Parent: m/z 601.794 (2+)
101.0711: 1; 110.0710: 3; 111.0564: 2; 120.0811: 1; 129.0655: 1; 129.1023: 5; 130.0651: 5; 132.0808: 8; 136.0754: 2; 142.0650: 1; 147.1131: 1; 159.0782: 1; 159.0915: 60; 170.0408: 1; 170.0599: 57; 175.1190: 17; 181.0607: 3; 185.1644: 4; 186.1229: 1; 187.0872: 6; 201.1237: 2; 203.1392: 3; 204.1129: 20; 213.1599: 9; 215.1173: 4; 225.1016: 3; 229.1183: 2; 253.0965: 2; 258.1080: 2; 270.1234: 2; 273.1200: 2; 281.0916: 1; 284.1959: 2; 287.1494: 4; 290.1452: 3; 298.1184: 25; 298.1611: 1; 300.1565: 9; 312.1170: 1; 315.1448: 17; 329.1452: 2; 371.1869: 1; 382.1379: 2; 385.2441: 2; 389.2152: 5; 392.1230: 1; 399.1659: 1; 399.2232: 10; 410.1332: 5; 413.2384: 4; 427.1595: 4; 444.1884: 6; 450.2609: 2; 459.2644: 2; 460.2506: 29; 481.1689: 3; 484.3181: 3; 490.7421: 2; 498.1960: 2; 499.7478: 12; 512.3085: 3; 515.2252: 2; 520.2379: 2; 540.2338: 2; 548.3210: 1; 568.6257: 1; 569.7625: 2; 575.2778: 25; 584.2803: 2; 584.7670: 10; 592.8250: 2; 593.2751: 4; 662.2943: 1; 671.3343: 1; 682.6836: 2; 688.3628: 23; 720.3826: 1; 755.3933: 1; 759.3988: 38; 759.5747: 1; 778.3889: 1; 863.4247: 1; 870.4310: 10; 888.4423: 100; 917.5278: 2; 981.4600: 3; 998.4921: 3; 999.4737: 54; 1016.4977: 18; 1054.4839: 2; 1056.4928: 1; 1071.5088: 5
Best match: WQEALDAVDR
Chance of being right: 99%
Runners-up: none
PTMs: none; Monoisotopic mass: 1201.5728 Da; Matched intensity: 69%; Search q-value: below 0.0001; Source protein: Tetratricopeptide TPR_2 repeat protein (Amuc_0544, B2UP12); Location: 48-57; Observed mass: 1201.573 Da; Stretches of unproven order: none
Assignments: 101.07 [imm. Q], 159.09 [imm. W], 175.12 [y1], 201.12 [int(LD-CO)], 229.12 [int(LD)], 258.11 [int(QE)], 273.12 [y2-NH3], 287.15 [a2], 290.15 [y2], 298.12 [b2-NH3], 300.16 [int(ALD)], 315.14 [b2], 329.15 [int(QEA)], 389.22 [y3], 399.22 [int(LDAV)], 427.16 [b3-NH3], 444.19 [b3], 460.25 [y4], 498.20 [b4-NH3], 499.75 [y9-H2O++], 515.23 [b4], 575.28 [y5], 593.28 [p-NH3++], 671.33 [y6-NH3], 688.36 [y6], 759.40 [y7], 870.43 [y8-H2O], 888.44 [y8], 998.49 [y9-H2O], 999.47 [y9-NH3], 1016.50 [y9]

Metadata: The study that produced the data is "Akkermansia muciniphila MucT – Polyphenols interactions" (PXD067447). Sampled organism(s): Akkermansia muciniphila ATCC BAA-835. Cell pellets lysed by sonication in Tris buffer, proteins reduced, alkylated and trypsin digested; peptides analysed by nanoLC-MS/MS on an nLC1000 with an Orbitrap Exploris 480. Sample conditions: strain: MucT (ATCC BAA-835); material: cells; medium: basal medium; treatment: vehicle control; time: 21 h. The proteins were cleaved with trypsin. Recorded with HCD fragmentation (instrument: Orbitrap Exploris 480).